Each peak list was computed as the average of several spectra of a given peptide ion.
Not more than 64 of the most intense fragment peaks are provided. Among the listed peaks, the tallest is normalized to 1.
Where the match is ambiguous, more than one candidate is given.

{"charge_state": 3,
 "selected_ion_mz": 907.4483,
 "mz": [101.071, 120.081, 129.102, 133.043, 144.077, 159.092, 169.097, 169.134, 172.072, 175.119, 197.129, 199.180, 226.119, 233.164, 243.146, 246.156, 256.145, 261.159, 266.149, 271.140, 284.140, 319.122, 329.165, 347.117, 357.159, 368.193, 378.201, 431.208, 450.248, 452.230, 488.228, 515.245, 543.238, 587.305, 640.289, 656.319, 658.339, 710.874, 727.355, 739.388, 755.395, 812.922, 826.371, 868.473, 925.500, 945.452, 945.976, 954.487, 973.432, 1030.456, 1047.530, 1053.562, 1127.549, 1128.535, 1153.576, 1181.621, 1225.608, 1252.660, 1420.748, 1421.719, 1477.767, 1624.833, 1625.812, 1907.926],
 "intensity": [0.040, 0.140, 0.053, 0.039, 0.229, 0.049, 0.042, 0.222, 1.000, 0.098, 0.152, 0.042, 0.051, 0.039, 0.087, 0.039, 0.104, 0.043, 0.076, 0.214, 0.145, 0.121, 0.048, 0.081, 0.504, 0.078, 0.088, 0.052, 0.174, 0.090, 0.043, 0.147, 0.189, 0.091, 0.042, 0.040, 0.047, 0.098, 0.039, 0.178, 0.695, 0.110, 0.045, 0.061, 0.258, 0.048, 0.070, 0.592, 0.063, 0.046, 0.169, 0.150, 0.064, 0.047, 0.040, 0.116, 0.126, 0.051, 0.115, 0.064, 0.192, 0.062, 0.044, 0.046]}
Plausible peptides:
  (cam)-GGVPVC(cam)WPWFGPAAQQGLPAHGFAR [almost certain, 99%]
Mods: carbamidomethylation on the N-terminus and carbamidomethylation on C6
Molecular formula: C127H178N36O30S
Monoisotopic mass: 2719.3230 Da
Bonds covered: 20 of 24
Peak labels:
101.071	imm Q
120.081	imm F
133.043	imm C(cam)
144.077	a2
159.092	imm W
169.097	internal PA
169.134	internal VP-CO
172.072	b2
175.119	y1
197.129	internal VP
226.119	internal GPA
243.146	a3
246.156	y2
256.145	internal WP-CO
271.140	b3
284.140	internal WP
319.122	internal C(cam)W-CO
347.117	internal C(cam)W
357.159	internal PVC(cam)
368.193	b4
378.201	y7^2
431.208	internal PWF
450.248	y4
488.228	internal PWFG
543.238	internal PVC(cam)W
587.305	y5
640.289	internal PVC(cam)WP
656.319	internal PWFGPA
658.339	y6
710.874	y14^2
739.388	y15^2
755.395	y7
812.922	y16^2
826.371	internal PVC(cam)WPW
868.473	y8
925.500	y9
945.976	y18-NH3^2
954.487	y18^2
1047.530	y19^2
1053.562	y10
1127.549	y20^2
1181.621	y11
1225.608	y22^2
1252.660	y12
1420.748	y14
1477.767	y15
1624.833	y16
1625.812	y16 iso1

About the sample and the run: Sample from Escherichia coli. Fragmentation was carried out by HCD.